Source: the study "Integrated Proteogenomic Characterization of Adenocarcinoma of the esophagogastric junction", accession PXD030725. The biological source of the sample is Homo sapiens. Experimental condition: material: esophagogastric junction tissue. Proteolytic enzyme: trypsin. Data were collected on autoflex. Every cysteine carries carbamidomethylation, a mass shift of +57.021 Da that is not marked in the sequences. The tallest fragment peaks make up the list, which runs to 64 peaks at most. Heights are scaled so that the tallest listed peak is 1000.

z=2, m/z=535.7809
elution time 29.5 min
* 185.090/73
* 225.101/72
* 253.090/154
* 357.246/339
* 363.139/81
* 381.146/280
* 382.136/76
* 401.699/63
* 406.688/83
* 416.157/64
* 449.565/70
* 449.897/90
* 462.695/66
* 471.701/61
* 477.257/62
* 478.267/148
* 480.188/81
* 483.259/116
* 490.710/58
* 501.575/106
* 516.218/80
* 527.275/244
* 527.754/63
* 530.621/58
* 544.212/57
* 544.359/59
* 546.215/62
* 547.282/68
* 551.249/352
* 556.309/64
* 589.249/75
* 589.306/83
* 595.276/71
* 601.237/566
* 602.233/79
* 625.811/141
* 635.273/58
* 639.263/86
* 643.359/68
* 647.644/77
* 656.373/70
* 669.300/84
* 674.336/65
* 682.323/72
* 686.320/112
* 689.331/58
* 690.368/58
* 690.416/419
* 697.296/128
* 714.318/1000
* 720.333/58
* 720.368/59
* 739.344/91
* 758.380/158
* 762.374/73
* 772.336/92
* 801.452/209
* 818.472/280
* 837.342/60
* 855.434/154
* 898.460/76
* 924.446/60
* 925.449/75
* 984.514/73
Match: DHQYGLPIK, very strong
Modified residues: none
Elemental formula: C49H75N13O14
Theoretical neutral mass: 1069.5556 Da
Precursor mass error: -7.8 ppm
Matched intensity: 52%
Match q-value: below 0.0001
Protein match: Nucleolar protein 10 (NOL10, Q9BSC4)
Protein positions: 268-276
Observed mass: 1069.547 Da
Order not shown by the fragments: P7-I8
Peak labels:
357.246  y3
690.416  y6
818.472  y7
478.267  y8^2+
253.090  b2
381.146  b3
544.212  b4
601.237  b5
714.318  b6
924.446  b8
801.452  y7-NH3
363.139  b3-H2O
697.296  b6-NH3
225.101  a2
516.218  a4
686.320  a6
527.275  precursor-NH3^2+